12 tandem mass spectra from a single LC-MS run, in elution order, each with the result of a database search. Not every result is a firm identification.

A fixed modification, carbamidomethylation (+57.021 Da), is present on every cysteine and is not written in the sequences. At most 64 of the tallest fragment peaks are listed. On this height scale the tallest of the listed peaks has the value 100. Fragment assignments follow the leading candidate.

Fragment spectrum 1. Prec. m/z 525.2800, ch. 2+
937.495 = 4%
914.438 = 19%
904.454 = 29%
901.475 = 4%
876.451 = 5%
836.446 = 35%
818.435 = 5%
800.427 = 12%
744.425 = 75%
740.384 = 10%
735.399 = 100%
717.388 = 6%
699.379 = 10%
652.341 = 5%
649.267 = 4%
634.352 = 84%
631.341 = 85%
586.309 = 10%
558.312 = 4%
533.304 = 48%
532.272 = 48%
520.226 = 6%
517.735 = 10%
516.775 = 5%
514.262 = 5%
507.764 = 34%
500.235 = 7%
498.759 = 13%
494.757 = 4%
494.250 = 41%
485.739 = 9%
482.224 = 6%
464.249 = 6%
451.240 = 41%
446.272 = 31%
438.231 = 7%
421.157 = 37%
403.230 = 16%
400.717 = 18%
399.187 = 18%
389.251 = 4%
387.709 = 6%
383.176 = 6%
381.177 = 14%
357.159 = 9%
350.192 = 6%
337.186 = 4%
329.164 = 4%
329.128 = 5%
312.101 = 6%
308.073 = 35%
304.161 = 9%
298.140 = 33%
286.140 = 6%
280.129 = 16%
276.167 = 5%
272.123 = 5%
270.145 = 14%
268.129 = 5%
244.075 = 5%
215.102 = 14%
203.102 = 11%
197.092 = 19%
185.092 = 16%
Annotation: none made
Proposed sequence: no peptide assigned
Several fragments fit a peptide of similar m/z: M(ox)CLVEVER [z=2] - y_2 304.16, b_2 308.07, y_3 403.23, b_3 421.16, b_4 520.23, y_4 532.27, y_5 631.34, b_5 649.27, y_6 744.43, y_7 904.45

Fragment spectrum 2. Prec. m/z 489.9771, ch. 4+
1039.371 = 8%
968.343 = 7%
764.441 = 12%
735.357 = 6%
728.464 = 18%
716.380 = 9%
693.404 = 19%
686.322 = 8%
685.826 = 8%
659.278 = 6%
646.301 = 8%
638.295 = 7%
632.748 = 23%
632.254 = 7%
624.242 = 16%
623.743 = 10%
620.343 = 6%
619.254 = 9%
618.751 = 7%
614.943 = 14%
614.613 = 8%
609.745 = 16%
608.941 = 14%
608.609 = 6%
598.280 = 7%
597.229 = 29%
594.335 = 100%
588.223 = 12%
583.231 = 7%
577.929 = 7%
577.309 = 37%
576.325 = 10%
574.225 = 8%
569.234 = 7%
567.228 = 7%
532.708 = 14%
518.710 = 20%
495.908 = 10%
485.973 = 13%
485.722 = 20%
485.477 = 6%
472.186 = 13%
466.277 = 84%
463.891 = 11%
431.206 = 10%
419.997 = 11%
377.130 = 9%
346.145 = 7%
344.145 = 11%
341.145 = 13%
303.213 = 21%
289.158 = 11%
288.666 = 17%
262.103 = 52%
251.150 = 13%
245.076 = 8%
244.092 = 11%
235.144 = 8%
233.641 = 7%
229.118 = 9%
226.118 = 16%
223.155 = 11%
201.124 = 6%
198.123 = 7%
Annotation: none made
Proposed sequence: not identified

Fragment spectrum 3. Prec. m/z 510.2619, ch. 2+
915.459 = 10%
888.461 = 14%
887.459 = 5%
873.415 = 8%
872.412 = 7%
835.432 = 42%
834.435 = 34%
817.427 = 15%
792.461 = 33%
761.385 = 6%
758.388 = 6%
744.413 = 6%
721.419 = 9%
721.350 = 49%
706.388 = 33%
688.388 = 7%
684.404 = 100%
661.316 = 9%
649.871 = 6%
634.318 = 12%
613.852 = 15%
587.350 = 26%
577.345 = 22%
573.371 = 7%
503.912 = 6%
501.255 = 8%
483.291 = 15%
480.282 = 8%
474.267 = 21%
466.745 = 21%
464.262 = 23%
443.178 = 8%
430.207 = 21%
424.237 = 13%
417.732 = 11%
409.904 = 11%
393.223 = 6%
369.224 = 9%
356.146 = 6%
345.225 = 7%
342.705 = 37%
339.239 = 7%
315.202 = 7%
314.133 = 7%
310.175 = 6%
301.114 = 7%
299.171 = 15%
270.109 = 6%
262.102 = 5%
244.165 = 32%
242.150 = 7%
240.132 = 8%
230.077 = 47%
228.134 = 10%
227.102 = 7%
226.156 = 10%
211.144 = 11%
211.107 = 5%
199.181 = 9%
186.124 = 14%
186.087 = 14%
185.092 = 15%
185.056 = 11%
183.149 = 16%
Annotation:
y_7: 835.43
y_6: 706.39
y_4: 464.26
y_5: 577.35
y_8²⁺: 466.75
b_2: 185.09
y_7-H2O: 817.43
y_8-NH3: 915.46
parent-H2O²⁺: 501.26
b_4: 443.18
b_3: 314.13
y_6-H2O: 688.39
int. PEE: 356.15
y_3: 393.22
Proposed sequence: SPEEIAAFR
P(correct): 95%
Monoisotopic mass: 1018.5084 Da
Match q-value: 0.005

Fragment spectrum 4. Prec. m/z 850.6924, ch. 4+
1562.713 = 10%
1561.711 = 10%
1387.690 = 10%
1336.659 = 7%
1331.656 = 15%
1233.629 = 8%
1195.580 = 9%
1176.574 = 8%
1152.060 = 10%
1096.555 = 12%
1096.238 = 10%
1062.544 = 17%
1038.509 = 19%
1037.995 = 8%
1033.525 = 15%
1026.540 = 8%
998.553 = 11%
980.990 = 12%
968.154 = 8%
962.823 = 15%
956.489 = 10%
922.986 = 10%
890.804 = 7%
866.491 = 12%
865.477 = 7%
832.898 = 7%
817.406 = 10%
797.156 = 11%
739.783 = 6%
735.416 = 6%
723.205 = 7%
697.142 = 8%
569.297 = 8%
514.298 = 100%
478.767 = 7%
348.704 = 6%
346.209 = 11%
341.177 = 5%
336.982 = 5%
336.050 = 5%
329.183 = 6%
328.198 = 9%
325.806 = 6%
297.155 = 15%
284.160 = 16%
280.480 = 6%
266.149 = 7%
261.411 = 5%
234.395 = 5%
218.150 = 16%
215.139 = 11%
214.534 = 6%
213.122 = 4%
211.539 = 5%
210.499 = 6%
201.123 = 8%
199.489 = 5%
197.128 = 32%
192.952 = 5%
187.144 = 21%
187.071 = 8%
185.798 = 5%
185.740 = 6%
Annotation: none made
Proposed sequence: no peptide assigned

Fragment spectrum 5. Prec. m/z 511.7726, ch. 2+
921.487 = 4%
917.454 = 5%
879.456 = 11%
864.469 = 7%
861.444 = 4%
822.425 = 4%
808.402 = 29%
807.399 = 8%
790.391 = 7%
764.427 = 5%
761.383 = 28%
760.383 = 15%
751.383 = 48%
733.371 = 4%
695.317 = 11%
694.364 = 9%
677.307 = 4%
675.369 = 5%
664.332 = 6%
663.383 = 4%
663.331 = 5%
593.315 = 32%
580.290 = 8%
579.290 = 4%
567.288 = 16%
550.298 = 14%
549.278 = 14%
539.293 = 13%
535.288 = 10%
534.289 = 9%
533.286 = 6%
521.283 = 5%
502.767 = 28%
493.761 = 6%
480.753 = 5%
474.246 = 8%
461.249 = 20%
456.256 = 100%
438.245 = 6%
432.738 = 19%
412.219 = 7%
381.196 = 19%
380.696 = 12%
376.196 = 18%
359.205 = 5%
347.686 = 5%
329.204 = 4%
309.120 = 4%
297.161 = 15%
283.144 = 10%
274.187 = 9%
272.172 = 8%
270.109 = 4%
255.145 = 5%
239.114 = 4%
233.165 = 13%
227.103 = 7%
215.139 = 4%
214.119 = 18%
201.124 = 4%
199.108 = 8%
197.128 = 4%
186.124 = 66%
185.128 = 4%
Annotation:
y_4: 550.30
y_7: 879.46
y_2: 274.19
y_6: 764.43
y_5: 663.38
y_7-H2O: 861.44
Proposed sequence: AADTLFEVR picked at isotope +1
P(correct): 85%
Monoisotopic mass: 1020.5240 Da

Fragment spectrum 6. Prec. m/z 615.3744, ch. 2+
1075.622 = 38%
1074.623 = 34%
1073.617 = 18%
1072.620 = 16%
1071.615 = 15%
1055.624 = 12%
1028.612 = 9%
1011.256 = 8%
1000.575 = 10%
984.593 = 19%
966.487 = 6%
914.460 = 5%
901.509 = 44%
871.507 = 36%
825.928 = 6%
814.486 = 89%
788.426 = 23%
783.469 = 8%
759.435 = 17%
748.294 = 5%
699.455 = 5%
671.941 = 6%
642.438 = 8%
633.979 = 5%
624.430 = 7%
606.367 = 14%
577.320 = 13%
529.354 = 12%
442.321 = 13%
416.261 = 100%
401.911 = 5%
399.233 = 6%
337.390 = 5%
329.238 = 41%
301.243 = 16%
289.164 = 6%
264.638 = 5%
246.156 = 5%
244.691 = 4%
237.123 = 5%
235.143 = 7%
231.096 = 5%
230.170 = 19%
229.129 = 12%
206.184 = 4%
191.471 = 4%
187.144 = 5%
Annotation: none made
Proposed sequence: no reliable match

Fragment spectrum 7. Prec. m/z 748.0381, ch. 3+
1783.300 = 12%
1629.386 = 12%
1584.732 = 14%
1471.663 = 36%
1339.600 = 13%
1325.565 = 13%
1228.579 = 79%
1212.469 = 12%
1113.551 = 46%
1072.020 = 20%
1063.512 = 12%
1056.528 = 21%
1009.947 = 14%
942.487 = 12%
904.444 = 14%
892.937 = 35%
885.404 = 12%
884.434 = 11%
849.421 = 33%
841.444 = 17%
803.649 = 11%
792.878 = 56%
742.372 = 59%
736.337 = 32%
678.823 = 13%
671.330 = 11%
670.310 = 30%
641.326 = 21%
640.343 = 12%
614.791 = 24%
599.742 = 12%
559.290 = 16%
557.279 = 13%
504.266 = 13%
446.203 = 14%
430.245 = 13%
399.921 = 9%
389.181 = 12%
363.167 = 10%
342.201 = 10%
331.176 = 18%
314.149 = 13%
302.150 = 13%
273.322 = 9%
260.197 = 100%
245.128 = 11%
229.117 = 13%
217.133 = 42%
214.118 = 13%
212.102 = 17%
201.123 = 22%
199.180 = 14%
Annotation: none made
Proposed sequence: no confident match

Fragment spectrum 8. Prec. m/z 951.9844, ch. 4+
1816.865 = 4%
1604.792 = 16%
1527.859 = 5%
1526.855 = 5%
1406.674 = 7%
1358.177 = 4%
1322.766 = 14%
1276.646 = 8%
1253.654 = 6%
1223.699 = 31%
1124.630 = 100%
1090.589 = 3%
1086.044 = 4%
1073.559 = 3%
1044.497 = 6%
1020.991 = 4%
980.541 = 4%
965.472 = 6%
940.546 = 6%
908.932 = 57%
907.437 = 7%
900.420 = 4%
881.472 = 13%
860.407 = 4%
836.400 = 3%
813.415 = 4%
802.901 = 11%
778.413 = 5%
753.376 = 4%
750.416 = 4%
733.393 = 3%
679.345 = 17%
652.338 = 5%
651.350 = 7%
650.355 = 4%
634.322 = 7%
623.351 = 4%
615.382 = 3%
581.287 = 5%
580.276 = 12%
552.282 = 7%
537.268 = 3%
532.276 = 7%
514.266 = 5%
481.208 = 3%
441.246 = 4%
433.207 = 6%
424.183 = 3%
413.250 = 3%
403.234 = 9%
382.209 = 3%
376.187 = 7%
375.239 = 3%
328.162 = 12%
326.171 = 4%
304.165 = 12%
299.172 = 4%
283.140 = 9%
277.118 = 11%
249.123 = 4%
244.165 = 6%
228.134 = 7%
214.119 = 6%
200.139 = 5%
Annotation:
y_19²⁺: 908.93
b_3: 328.16
int. PGQ: 283.14
y_26²⁺: 1276.65
y_14: 1406.67
y_10: 907.44
y_20²⁺: 965.47
y_11: 1044.50
b_2: 214.12
b_11: 1253.65
b_6: 652.34
y_22²⁺: 1086.04
y_27²⁺: 1358.18
int. PGQVLQ: 623.35
int. PNPDLI: 650.36
y_21-NH3²⁺: 1020.99
y_19-NH3²⁺: 900.42
b_4: 441.25
y_19: 1816.87
y_18²⁺: 860.41
int. PDL: 326.17
y_9: 836.40
b_10-NH3: 1073.56
int. PGQV: 382.21
int. PNPD: 424.18
int. PNPDL: 537.27
b_10: 1090.59
a_4: 413.25
Proposed sequence: VNNIPNPDLIYPGQVLQIPGGQAPQHHAGGNFGASAR
P(correct): 90%
Monoisotopic mass: 3803.9244 Da
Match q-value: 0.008

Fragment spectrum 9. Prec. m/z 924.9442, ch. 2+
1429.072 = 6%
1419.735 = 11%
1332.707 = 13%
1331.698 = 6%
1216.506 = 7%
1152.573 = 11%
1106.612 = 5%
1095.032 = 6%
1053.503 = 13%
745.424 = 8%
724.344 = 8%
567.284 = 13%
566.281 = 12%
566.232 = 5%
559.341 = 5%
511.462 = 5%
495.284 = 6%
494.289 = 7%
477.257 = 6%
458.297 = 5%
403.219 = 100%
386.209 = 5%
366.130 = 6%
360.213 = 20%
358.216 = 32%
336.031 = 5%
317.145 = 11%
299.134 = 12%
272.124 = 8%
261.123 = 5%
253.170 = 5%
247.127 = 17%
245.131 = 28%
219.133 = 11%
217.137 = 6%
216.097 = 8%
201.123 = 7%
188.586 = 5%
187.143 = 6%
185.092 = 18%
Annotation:
y_9: 1053.50
y_10: 1152.57
y_6: 724.34
b_3: 366.13
b_5-H2O: 566.23
Proposed sequence: SYDAFIVTEVPGMTYR
P(correct): 80%

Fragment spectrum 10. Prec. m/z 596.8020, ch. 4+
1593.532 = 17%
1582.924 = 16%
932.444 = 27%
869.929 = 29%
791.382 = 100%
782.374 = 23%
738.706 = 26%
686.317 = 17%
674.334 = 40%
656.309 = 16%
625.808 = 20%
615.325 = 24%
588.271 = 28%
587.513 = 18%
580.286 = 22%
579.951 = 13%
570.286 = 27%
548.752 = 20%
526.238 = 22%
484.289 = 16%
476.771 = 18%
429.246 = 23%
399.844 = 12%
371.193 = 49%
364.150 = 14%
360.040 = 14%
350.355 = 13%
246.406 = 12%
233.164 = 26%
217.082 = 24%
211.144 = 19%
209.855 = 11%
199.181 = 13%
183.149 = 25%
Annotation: none made
Proposed sequence: unknown

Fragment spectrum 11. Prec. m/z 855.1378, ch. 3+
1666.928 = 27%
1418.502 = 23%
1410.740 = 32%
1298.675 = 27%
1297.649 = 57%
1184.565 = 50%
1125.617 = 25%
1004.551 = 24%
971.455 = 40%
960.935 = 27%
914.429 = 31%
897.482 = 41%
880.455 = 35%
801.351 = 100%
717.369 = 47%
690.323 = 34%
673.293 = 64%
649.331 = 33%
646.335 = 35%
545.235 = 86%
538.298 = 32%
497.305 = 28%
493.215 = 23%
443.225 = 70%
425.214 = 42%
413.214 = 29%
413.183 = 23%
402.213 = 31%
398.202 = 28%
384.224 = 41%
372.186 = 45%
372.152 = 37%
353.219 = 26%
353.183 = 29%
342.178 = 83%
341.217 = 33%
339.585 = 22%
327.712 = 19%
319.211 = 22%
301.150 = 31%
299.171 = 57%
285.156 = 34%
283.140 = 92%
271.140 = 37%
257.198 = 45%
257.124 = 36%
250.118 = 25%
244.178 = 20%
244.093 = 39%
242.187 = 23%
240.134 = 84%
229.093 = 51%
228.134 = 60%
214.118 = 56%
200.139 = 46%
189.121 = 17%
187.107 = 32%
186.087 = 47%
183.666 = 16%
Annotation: none made
Proposed sequence: no reliable match

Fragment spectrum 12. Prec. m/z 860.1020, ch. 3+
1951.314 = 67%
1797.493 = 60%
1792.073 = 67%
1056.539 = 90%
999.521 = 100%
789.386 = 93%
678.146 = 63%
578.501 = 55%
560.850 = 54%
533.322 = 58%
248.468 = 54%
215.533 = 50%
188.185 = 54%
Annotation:
y_10: 999.52
y_8: 789.39
y_11: 1056.54
Proposed sequence: QLEPYFNFLIEQGPLGDQSAGVR
P(correct): 60%

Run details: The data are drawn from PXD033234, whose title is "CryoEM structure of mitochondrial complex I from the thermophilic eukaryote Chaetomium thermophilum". The sample was taken from Thermochaetoides thermophila. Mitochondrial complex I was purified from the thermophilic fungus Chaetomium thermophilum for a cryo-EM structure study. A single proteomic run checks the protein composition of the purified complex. Sample conditions: material: purified mitochondrial complex I. enzyme=trypsin. Recorded with HCD fragmentation (instrument: Orbitrap Fusion Lumos).